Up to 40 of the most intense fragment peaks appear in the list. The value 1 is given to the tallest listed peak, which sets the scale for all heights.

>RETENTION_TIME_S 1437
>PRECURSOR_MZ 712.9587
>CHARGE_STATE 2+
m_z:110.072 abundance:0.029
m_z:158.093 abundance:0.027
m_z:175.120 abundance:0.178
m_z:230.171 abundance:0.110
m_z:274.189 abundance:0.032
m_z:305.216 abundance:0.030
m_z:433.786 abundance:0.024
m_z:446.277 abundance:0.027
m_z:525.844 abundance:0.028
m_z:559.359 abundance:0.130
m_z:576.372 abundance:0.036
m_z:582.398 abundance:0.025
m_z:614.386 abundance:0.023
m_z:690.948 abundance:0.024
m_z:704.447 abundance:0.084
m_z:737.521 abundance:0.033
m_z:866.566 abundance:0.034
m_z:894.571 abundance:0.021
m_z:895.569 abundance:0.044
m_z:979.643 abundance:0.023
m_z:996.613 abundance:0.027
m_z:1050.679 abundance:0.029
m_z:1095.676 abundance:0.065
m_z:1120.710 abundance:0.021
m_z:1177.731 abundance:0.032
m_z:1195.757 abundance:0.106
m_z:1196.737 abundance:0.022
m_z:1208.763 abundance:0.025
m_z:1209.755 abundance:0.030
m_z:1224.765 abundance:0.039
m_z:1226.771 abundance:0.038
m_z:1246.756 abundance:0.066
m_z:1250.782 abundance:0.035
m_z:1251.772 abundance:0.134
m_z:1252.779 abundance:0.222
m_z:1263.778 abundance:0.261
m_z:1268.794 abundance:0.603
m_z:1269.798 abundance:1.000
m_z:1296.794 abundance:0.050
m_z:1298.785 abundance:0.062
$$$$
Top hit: (tmtpro)-K(tmtpro)ELATVR - near certain
Molecular formula: C51[13C]14H115N13[15N]4O17
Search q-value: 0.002
Observed mass: 1423.903 Da
Residues whose order the peaks leave open: none
Fragment matches: 175.120 = y1, 274.189 = y2, 446.277 = y4, 559.359 = y5, 737.521 = b1, 866.566 = b2, 979.643 = b3, 1050.679 = b4, 525.844 = b4 2+, 576.372 = b5 2+, 1250.782 = b6, 158.093 = y1-NH3, 704.447 = p-NH3 2+, 305.216 = whole tag

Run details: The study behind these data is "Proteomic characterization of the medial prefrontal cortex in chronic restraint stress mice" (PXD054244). This one is from Mus musculus. Recorded for this sample: material: medial prefrontal cortex. The peptides result from digestion with trypsin. Spectra were acquired on Orbitrap Fusion Lumos.